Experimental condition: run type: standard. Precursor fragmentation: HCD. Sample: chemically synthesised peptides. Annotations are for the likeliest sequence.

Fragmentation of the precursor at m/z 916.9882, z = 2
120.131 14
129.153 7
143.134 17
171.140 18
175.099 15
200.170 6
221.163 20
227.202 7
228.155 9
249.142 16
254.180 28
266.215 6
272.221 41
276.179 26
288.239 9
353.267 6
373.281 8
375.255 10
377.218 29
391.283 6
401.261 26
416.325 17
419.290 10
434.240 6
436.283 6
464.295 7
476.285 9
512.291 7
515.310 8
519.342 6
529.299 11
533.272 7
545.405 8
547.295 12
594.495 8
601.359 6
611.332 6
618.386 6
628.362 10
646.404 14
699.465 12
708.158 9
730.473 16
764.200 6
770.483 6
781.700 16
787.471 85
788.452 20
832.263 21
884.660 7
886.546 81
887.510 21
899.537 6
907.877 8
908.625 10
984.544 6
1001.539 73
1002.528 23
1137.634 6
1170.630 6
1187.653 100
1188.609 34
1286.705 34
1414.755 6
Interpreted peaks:
y9: 1001.539
y11: 1286.705
y12: 1414.755
b5: 547.295
Top hit: GITFQVWDVGGQEKLR (0.60)
Measured neutral mass: 1831.962 Da